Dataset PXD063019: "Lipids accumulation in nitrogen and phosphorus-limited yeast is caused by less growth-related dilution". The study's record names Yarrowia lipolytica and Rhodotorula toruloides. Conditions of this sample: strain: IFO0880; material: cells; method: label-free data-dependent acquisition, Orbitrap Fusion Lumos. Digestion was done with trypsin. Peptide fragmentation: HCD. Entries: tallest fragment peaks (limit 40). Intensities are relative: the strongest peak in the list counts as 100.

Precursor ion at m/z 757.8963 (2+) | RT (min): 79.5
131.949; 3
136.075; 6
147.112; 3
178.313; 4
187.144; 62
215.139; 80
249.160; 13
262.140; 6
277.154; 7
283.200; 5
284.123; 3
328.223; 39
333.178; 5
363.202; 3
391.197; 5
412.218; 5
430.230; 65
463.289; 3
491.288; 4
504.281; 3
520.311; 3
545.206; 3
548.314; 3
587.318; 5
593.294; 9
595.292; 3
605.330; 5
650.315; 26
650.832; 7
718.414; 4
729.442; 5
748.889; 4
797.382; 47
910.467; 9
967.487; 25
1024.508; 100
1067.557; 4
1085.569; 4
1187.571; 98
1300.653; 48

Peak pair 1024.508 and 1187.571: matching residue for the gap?
The gap is 163.063, which matches tyrosine (Y), residue mass 163.063.

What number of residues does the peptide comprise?
Residues: 14.

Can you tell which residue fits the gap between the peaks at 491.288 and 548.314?
A gap of 57.026 fits glycine (G), residue mass 57.021.

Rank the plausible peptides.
{"TLLYGGIFGYPADK": "very high, 99%"}

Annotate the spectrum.
Y immonium = 136.075, y1 = 147.112, a2 = 187.144, b2 = 215.139, int LY-CO = 249.160, y2 = 262.140, int LY = 277.154, int PAD = 284.123, b3 = 328.223, y3 = 333.178, int LYGG = 391.197, y4-H2O = 412.218, y4 = 430.230, a4 = 463.289, b4 = 491.288, a5 = 520.311, b5 = 548.314, b6-H2O = 587.318, y5 = 593.294, b6 = 605.330, y6 = 650.315, y12^2 = 650.832, b7 = 718.414, parent-H2O^2 = 748.889, y7 = 797.382, y8 = 910.467, y9 = 967.487, y10 = 1024.508, b10-H2O = 1067.557, b10 = 1085.569, y11 = 1187.571, y12 = 1300.653